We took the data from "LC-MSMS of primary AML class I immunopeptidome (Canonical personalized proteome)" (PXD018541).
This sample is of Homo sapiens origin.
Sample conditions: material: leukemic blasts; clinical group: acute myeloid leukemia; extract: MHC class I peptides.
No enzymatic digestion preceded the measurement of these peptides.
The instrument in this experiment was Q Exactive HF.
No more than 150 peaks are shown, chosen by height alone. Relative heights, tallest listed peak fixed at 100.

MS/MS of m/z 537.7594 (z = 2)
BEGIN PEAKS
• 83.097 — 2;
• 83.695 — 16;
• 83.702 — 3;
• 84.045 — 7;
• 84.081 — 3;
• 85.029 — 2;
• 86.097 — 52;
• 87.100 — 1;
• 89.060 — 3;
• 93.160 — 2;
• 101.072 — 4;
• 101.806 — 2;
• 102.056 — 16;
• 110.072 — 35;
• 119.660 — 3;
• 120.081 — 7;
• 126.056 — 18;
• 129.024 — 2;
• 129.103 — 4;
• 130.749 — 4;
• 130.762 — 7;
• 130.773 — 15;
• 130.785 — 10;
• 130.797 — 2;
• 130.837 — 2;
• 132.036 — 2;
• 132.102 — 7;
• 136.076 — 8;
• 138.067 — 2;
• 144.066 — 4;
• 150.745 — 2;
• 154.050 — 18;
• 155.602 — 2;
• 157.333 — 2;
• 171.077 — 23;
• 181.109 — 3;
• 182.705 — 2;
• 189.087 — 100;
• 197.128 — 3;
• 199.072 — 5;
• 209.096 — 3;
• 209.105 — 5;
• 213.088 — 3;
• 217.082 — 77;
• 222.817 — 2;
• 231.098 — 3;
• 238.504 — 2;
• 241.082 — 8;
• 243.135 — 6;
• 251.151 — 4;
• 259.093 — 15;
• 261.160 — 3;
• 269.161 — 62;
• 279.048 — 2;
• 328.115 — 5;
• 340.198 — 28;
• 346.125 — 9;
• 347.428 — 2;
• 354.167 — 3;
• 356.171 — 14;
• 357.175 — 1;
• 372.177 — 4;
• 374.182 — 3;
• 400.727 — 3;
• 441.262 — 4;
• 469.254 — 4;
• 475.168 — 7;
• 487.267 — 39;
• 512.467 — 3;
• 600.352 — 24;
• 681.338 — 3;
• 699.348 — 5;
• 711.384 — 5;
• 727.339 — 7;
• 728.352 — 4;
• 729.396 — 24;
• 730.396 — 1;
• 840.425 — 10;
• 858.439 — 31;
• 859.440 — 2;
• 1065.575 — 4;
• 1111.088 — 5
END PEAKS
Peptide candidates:
  SEEEIFAHL [0.99]
Precursor error: +1.2 ppm
Explained intensity: 73%
Bonds covered: 7 of 8
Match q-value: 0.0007
Protein: DNA nucleotidylexotransferase (DNTT, P04053)
Position in protein: 489-497
Species: Homo sapiens
Marked peaks:
y1 +L	132.102
y2 +H	269.161
y3 +A	340.198
y4 +F	487.267
y5 +I	600.352
y6 +E	729.396
y7 +E	858.439
b2 +SE	217.082
b3 +E	346.125
b4 +E	475.168
y2-H2O	251.151
y4-H2O	469.254
y6-H2O	711.384
y7-H2O	840.425
b2-H2O	199.072
b3-H2O	328.115
a2	189.087
internal AH-CO	181.109
internal AH	209.105
internal EE-CO	231.098
internal EE-H2O	241.082
internal EI	243.135
internal EE	259.093
internal IF	261.160
internal EEI-H2O	354.167
internal FAH	356.171
internal EEI	372.177
imm. E-H2O	84.045
imm. L/I	86.097
imm. E	102.056
imm. H	110.072
imm. F	120.081
imm. L/I M+1	87.100
internal FAH M+1	357.175
y6 M+1	730.396
y7 M+1	859.440